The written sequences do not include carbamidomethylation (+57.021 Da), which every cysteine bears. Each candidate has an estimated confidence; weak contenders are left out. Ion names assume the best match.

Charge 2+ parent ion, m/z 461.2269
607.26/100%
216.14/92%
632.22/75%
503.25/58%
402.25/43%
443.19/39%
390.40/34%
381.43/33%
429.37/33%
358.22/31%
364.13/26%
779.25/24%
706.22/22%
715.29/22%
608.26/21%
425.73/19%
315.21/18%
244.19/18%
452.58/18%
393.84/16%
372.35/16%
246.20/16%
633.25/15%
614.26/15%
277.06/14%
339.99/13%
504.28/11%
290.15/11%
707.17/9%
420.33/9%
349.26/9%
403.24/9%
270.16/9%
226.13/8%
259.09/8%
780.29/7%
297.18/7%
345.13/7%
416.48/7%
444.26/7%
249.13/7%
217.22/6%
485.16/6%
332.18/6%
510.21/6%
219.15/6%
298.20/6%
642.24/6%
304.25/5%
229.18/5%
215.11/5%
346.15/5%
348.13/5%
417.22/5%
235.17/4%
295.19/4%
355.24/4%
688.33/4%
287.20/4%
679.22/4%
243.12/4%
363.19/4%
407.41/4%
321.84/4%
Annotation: 229.18 = y2-NH3; 246.20 = y2; 290.15 = b3; 345.13 = y3; 390.40 = y7^2+; 402.25 = y4; 403.24 = y4 isotope; 425.73 = y8^2+; 485.16 = y5-H2O; 503.25 = y5; 504.28 = y5 isotope; 614.26 = y6-H2O; 632.22 = y6; 633.25 = y6 isotope; 779.25 = y7; 780.29 = y7 isotope
Proposed peptide: AAM(ox)ETGVAR
Certainty: 0.99
Formula: C36H64N12O14S | Protein: Bifunctional malic/malolactic enzyme (ytsJ, O34962) | Protein positions: 382-390 | Taxon: Bacillus subtilis | Observed mass: 920.439 Da

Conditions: The specimen is from Bacillus subtilis subsp. subtilis NCIB 3610 = ATCC 6051 = DSM 10. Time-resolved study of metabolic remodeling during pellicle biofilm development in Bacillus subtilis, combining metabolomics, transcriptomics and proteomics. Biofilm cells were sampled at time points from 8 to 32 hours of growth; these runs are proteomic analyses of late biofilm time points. Sample details: strain: NCIB 3610; material: pellicle biofilm cells; time: 32 h. Digestion protease: trypsin. Frag. method: HCD. The fragment scans are low resolution (about ±0.5 m/z).